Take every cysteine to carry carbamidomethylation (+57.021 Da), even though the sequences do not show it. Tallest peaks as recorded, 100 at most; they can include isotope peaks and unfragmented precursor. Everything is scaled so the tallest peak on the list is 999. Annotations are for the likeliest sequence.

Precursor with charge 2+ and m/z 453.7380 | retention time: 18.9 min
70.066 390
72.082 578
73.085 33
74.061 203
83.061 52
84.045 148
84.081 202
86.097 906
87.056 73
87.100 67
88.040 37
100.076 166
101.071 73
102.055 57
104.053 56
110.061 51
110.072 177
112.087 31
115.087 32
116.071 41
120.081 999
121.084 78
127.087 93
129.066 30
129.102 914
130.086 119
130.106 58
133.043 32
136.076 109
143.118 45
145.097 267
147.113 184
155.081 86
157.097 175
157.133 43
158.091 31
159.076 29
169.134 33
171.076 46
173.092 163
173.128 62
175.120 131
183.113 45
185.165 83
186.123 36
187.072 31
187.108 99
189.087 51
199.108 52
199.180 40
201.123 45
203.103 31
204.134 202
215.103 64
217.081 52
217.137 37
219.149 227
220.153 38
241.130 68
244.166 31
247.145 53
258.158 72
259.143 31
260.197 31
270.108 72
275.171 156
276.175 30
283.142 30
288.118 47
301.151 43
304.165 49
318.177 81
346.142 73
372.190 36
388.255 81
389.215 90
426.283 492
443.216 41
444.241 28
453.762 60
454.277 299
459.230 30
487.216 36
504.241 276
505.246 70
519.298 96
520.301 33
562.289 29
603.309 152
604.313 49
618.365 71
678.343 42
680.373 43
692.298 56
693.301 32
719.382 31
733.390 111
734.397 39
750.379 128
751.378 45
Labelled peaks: {"147.113": "y1 +K", "204.134": "y2 +G", "318.177": "y3 +N", "389.215": "y4 +A", "504.241": "y5 +D", "603.309": "y6 +V", "750.379": "y7 +F", "157.097": "b2 +GV", "304.165": "b3 +F", "130.086": "y1-17", "186.123": "y2-18", "187.108": "y2-17", "301.151": "y3-17", "372.190": "y4-17", "487.216": "y5-17", "129.102": "a2", "72.082": "immonium V", "84.081": "immonium K-17", "87.056": "immonium N", "88.040": "immonium D", "120.081": "immonium F", "73.085": "immonium V iso1", "121.084": "immonium F iso1", "130.106": "a2 iso1", "505.246": "y5 iso1", "604.313": "y6 iso1", "751.378": "y7 iso1"}
Candidate sequences:
* GVFVDANGK (99%)
PTMs: none; Elemental formula: C40H63N11O13; Matched intensity: 42%; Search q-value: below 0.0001; Stretches of unproven order: G1-V2
Likely also present: ATDVMLAGK/2 at m/z 453.24, with b2 173.092, y3 275.171, b3 288.118, y4 388.255, y5 519.298, y6 618.365, y7 733.390

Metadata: Peptides were generated by digestion with trypsin. The data were collected using HCD fragmentation.